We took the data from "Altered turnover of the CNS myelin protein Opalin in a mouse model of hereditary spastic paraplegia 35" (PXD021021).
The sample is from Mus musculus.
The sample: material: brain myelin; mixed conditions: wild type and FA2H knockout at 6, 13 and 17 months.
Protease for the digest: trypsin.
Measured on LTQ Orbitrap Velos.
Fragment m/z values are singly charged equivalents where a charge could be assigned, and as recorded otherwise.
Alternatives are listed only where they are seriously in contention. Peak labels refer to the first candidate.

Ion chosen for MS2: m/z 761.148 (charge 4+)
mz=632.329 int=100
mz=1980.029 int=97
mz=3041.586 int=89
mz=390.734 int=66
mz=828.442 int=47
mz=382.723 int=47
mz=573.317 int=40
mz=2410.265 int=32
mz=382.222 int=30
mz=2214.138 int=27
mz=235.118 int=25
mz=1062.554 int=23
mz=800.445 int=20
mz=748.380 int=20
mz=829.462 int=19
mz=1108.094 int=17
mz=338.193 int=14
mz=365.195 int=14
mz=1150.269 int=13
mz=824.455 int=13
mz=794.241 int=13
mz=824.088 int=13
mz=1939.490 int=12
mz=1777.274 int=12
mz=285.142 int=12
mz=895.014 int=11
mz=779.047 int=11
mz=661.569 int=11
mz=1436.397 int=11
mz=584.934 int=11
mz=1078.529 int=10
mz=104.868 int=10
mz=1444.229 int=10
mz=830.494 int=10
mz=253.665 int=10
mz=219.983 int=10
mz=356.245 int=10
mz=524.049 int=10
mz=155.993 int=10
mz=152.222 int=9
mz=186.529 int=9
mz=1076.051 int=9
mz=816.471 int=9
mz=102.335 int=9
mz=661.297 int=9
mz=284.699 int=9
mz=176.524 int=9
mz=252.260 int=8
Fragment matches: 573.317 -> y5; 800.445 -> y7 +QV; 1980.029 -> y18; 2214.138 -> y20 +PH; 2410.265 -> y22 +PV; 632.329 -> b3 +[TMT6plex]-C[Propionamide]LD; 828.442 -> b5 +PV; 1062.554 -> b7 +PH; 3041.586 -> p
Potential peptides: {"[TMT6plex]-C[Propionamide]LDPVPHPINFGGPHNFVQVPGFPR": 0.60}
Measured neutral mass: 3040.563 Da